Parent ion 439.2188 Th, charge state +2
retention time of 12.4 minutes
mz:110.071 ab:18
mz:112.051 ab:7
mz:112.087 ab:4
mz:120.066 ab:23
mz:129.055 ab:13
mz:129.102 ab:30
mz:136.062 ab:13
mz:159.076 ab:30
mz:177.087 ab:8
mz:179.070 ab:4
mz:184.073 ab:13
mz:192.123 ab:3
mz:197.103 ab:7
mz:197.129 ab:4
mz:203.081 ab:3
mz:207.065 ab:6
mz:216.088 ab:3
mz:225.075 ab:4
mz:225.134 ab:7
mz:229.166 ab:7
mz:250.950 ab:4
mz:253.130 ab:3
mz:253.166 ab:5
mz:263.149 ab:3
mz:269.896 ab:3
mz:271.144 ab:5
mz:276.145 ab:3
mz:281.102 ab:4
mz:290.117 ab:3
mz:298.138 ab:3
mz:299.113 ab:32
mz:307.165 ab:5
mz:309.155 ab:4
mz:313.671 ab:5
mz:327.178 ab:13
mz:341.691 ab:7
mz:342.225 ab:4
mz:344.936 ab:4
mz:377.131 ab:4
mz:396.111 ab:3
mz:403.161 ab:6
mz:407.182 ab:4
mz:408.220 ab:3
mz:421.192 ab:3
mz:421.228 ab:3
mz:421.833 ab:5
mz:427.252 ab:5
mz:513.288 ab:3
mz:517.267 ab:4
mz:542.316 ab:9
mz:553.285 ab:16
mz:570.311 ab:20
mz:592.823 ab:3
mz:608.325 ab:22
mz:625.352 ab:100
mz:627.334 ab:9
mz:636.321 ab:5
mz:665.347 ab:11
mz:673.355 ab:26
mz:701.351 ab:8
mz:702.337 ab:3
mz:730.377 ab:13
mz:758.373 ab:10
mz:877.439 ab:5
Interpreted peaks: 112.087 R-NH3 immonium; 120.066 y(1); 159.076 y(2)-H2O; 177.087 y(2); 197.103 b(2)-NH3; 290.117 y(3)-H2O; 342.225 b(3); 513.288 b(5); 542.316 a(6); 553.285 b(6)-NH3; 570.311 b(6); 673.355 a(7); 701.351 b(7); 730.377 a(8); 758.373 b(8)
Match: GRKNGGMGT (confident, 99%)
Modifications: none; Elemental formula: C33H60N14O12S; Theoretical neutral mass: 876.4236 Da; Backbone bonds with an ion: 5 of 8; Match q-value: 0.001

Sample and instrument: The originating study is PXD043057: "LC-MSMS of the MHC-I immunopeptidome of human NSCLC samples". The sample material stems from Homo sapiens. Sample details: material: lung tumor tissue; clinical group: non-small cell lung carcinoma; extract: MHC class I immunoprecipitation (W6/32), eluted peptides. Digestion: none; peptides measured without protease treatment. The instrument in this experiment was orbitrap.